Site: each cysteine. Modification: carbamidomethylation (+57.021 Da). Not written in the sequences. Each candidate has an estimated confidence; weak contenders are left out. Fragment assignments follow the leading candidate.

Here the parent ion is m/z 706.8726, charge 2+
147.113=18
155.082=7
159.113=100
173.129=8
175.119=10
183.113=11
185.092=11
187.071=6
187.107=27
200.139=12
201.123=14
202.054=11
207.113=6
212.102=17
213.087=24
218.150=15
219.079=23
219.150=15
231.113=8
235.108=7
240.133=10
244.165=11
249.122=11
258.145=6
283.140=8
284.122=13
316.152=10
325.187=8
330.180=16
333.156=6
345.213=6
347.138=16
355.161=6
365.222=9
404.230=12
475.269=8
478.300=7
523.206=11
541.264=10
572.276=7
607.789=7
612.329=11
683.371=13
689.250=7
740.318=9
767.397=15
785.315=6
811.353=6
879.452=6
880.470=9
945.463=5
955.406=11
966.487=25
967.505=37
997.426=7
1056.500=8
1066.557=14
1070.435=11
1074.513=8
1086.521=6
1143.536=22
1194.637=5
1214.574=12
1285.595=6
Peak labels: 147.11 (y(1)+), 244.17 (y(2)+), 345.21 (y(3)+), 879.45 (y(8)+), 966.49 (y(9)+), 201.12 (b(2)+), 183.11 (b(2)-H2O+), 330.18 (b(3)-H2O+), 173.13 (a(2)+)
Peptide: ISFVSSTAQFTPK, 90%
Mods: none; Chemical formula: C65H101N15O20; Theoretical neutral mass: 1411.7347 Da; Precursor mass error: -2.9 ppm; Share of listed intensity explained: 14%; Protein match: HlyD family secretion protein (Rmet_1685, Q1LMR0); Position in protein: 285-297; Species: Cupriavidus metallidurans; Neutral mass: 1411.731 Da
Looks chimeric with: AM[Oxidation]QVSLSSDLFAK [z=2] - 218.15 (y(2)+), 219.08 (b(2)+), 347.14 (b(3)+), 478.30 (y(4)+), 767.40 (y(7)+), 880.47 (y(8)+), 967.51 (y(9)+), 1194.64 (y(11)+)

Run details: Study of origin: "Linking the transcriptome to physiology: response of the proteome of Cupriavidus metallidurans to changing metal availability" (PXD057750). The material is from Cupriavidus metallidurans CH34. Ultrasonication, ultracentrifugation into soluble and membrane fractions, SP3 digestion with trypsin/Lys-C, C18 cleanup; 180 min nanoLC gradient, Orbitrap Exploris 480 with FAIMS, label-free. Sample conditions: medium: Tris-buffered mineral salt medium with sodium gluconate. Digest: trypsin. Mass spectrometer: Orbitrap Exploris 480. Fragmentation method: HCD.